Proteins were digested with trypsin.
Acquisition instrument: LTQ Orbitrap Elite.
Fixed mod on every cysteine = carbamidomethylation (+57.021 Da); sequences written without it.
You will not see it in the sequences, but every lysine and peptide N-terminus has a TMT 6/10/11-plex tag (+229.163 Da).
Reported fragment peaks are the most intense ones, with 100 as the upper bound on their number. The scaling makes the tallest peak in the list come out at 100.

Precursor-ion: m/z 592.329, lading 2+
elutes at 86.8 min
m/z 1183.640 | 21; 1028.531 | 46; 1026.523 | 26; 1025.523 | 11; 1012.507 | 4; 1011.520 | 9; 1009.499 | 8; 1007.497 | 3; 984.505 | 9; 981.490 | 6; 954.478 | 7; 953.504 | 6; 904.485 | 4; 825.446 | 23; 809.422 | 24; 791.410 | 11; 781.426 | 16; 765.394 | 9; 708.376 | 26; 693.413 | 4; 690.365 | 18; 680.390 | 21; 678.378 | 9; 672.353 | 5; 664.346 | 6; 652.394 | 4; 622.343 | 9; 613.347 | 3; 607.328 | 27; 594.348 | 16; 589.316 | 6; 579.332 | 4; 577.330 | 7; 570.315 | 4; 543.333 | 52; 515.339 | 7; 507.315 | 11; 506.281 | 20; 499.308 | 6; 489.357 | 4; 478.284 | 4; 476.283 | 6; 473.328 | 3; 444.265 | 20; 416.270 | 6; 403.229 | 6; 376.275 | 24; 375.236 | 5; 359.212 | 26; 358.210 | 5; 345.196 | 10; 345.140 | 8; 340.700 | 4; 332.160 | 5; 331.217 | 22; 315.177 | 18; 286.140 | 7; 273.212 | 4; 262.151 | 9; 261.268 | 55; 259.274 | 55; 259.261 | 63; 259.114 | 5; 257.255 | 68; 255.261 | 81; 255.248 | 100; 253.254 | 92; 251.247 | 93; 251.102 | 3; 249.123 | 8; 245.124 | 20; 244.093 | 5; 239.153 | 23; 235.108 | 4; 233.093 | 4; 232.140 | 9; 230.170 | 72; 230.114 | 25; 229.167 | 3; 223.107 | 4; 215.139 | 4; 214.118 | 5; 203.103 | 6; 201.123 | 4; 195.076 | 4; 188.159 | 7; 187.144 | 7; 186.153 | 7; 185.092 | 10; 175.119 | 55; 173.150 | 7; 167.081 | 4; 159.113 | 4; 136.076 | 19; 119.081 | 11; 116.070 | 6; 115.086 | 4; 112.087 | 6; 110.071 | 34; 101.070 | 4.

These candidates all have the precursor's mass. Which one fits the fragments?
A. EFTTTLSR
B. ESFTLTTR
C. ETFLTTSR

Option A. A count of matched b and y ions gives 12 for A, 3 for B and 6 for C.

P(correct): 99%
Fragment annotation: 112.09: imm(R-17), 175.12: y1, 230.17: cleaved tag, 245.12: y2-17, 262.15: y2, 331.22: a1, 358.21: y3-17, 359.21: b1, 375.24: y3, 476.28: y4, 478.28: a2, 506.28: b2, 577.33: y5, 579.33: a3, 589.32: b3-18, 607.33: b3, 678.38: y6, 690.37: b4-18, 708.38: b4, 781.43: a5, 791.41: b5-18, 809.42: b5, 825.45: y7